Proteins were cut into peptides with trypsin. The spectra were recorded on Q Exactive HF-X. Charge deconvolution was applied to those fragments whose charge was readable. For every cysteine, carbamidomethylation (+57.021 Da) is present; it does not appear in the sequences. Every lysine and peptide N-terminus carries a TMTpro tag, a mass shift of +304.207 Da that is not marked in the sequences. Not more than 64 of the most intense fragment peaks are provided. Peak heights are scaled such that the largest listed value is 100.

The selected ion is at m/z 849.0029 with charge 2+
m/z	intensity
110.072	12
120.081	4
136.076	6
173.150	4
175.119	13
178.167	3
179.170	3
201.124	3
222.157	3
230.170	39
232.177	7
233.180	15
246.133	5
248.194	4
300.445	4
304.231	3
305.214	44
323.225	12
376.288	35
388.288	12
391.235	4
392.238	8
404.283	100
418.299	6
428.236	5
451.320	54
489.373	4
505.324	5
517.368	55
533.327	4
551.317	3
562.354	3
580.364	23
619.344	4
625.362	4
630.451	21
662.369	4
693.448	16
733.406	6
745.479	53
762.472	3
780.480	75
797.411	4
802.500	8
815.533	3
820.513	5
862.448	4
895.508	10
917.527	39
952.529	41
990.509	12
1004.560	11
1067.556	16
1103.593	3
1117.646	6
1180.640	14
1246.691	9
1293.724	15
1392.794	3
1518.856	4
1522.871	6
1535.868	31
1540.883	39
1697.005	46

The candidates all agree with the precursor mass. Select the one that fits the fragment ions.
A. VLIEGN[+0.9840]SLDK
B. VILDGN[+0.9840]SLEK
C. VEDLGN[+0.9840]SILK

Best fit: B
Tally of matched b and y ions: 8 for A, 18 for B and 5 for C.

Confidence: high
Fragment assignments: 404.283 -> b1+, 780.480 -> y4+, 517.368 -> b2+, 451.320 -> y1+, 745.479 -> b4+, 1697.005 -> precursor+, 305.214 -> whole tag, 952.529 -> y6+, 917.527 -> b6+, 376.288 -> a1+, 580.364 -> y2+, 630.451 -> b3+, 1067.556 -> y7+, 693.448 -> y3+, 1293.724 -> y9+, 1180.640 -> y8+, 1004.560 -> b7+, 895.508 -> y5+, 1246.691 -> b9+, 802.500 -> b5+, 1117.646 -> b8+, 489.373 -> a2+, 562.354 -> y2-H2O+, 201.124 -> int(SL), 762.472 -> y4-H2O+